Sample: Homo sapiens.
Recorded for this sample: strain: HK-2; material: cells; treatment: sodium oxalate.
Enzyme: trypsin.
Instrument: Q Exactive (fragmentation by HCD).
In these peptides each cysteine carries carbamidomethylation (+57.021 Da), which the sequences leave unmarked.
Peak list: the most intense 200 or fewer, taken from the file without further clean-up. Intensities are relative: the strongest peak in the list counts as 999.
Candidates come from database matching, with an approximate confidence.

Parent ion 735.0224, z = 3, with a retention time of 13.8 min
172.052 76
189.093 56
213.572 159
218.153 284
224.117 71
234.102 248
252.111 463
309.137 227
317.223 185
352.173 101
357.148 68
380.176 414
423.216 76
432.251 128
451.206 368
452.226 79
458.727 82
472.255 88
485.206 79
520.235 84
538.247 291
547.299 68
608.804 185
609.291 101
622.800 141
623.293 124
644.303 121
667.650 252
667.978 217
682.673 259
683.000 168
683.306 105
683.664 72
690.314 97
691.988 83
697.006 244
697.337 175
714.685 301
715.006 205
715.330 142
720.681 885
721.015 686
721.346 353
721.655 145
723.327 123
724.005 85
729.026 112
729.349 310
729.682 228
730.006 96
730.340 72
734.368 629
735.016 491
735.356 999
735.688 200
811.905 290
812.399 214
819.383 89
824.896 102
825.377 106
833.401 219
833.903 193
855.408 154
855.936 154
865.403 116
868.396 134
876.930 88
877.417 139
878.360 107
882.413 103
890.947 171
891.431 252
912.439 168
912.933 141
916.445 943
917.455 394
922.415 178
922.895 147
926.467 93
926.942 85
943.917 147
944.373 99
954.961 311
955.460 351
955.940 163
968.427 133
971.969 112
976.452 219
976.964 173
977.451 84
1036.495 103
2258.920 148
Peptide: GGHGAASPSEK[Carbamyl]GAHPSGGADDVAK (prob. 0.30)
Peak annotations: 218.153: y2 | 224.117: a3 | 234.102: b3-H2O | 252.111: b3 | 309.137: b4 | 317.223: y3 | 380.176: b5 | 423.216: a6 | 432.251: y4 | 451.206: b6 | 458.727: y10++ | 485.206: internal-PSGGAD | 520.235: b7-H2O | 538.247: b7 | 644.303: b14++ | 697.006: y22+++ | 697.337: y22+++ iso1 | 715.330: y8-NH3 | 729.026: prec-H2O+++ | 729.349: prec-NH3+++ | 729.682: prec-NH3+++ iso1 | 735.016: prec+++ | 735.356: prec+++ iso1 | 735.688: prec+++ iso2 | 819.383: y9 | 824.896: y17-NH3++ | 833.401: y17++ | 833.903: y17++ iso1 | 868.396: y18-NH3++ | 876.930: y18++ | 912.439: y19++ | 916.445: y10 | 917.455: y10 iso1 | 943.917: b21++ | 976.452: y21++ | 1036.495: y22-NH3++